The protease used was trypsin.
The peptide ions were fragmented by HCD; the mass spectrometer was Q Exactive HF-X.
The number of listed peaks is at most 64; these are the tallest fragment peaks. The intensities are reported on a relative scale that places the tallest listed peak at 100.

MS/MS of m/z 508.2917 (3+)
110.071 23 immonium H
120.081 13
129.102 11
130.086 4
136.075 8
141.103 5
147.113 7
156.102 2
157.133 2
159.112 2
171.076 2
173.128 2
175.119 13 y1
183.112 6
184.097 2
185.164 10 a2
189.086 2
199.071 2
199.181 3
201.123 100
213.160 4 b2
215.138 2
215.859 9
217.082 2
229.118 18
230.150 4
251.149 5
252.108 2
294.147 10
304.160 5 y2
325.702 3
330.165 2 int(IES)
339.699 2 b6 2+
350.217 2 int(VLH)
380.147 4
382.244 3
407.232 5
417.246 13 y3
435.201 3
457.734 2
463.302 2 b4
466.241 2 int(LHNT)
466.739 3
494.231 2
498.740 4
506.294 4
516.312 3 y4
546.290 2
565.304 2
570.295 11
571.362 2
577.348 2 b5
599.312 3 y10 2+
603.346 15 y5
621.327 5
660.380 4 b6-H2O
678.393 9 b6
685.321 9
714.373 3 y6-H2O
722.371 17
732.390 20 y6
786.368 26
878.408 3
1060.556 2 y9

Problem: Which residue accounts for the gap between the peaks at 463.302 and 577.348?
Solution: Difference 114.046, in line with asparagine (N) (residue mass 114.043).

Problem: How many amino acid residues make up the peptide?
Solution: The peptide has 13 residues.

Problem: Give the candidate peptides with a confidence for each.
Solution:
  IVLHNTIESVLER	99%

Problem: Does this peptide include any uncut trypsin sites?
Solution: The peptide contains none.

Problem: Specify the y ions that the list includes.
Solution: y1, y2, y3, y4, y5, y6, y9 and y10.

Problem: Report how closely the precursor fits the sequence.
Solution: We calculate m/z 508.2911, so the error is +1.2 ppm.